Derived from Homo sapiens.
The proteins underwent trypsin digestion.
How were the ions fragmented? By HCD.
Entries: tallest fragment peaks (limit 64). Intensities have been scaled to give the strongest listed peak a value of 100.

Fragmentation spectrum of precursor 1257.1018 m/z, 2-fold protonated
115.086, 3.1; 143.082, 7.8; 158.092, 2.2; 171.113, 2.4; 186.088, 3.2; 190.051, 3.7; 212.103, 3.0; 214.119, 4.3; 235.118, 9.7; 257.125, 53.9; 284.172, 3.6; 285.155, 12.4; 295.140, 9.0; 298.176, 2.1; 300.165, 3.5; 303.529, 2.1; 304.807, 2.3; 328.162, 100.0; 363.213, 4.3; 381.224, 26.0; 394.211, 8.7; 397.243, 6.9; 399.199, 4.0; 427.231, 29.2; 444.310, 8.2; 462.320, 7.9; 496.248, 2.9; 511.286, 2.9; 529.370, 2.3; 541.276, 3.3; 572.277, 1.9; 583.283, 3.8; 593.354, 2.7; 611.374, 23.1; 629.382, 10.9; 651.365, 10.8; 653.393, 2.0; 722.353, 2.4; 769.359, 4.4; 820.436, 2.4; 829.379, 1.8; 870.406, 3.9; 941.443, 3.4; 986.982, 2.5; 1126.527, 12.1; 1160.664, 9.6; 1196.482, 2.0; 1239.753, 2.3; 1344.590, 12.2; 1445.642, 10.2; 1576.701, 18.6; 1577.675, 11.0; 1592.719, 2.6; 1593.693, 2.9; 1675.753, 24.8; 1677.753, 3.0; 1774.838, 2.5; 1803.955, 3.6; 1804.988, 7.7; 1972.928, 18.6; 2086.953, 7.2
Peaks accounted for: a(1) = 115.086; b(1) = 143.082; int(NA-CO) = 158.092; int(AV) = 171.113; int(NA) = 186.088; int(NP) = 212.103; int(VN) = 214.119; int(PH) = 235.118; b(2) = 257.125; y(2) = 284.172; int(NAV) = 285.155; int(PTV) = 298.176; a(3) = 300.165; b(3) = 328.162; y(3)-H2O = 363.213; y(3) = 381.224; int(PTVV) = 397.243; int(NAVN) = 399.199; b(4) = 427.231; y(4) = 496.248; b(5) = 541.276; y(5) = 583.283; b(7)-NH3 = 722.353; y(6) = 769.359; b(8)-H2O = 820.436; y(15)-H2O++ = 829.379; y(7) = 870.406; y(8) = 941.443; y(18)++ = 986.982; y(10) = 1126.527; y(12) = 1344.590; y(13) = 1445.642; y(14) = 1576.701; y(15) = 1675.753; y(16) = 1774.838; y(18) = 1972.928; y(19) = 2086.953
Proposed peptide: [Carbamyl]-VNAVNPTVVMTSMGQATWSDPHK - almost certain, 99%
Molecular formula: C107H169N31O35S2 | Monoisotopic mass: 2512.1839 Da | Precursor error: +2.1 ppm | Share of listed intensity explained: 75%